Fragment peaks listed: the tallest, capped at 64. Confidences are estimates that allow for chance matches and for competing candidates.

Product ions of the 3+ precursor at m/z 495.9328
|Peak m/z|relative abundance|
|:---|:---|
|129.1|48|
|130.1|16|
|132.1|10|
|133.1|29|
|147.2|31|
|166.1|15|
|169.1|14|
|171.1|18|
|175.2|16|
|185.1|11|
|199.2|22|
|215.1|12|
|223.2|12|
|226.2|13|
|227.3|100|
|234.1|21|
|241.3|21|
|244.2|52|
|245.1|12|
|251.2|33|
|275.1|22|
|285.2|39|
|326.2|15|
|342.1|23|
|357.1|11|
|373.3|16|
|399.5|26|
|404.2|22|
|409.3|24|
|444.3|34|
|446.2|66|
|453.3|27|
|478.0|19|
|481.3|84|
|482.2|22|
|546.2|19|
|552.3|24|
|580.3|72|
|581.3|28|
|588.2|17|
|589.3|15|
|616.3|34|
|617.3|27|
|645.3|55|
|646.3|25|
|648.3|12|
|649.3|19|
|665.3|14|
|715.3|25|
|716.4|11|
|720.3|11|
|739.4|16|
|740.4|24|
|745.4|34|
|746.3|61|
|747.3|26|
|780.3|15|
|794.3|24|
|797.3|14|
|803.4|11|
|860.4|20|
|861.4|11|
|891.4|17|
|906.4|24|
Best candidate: RQPVVC(+57.02)TGGSPSIK (99%)
Elemental formula: C62H108N20O20S; Calculated mass: 1484.7769 Da; Mass error: -0.3 ppm; Cleavages seen: 9 of 13; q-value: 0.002; From protein: Mismatch repair endonuclease PMS2 (PMS2, P54278); Protein positions: 211-224; Taxon: Homo sapiens; Neutral mass: 1484.777 Da; Order taken from the database: P3-V4, G9-S10, P11-I13
Fragment assignments:
- y(1), 147.2
- y(4), 444.3
- y(6), 588.2
- y(7), 645.3
- y(8), 746.3
- y(9), 906.4
- y(13)²⁺, 665.3
- b(2), 285.2
- b(4), 481.3
- b(4)²⁺, 241.3
- b(5), 580.3
- b(6), 740.4
- a(4), 453.3
- a(5), 552.3
- a(1) or y(1)-H2O, 129.1
- b(4) 13C, 482.2
- b(5) 13C, 581.3
- y(7) 13C, 646.3
- y(8) 13C, 747.3

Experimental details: The material is from Homo sapiens. Conditions of this sample: treatment: Myc-Trap pull-down (bait ONECUT2-myc); extract: Myc-Trap immunoprecipitate, in-gel tryptic digest. Cleavage enzyme: trypsin. Spectra were acquired on Orbitrap Fusion Lumos. MS2 resolution: low (0.5 m/z tolerance).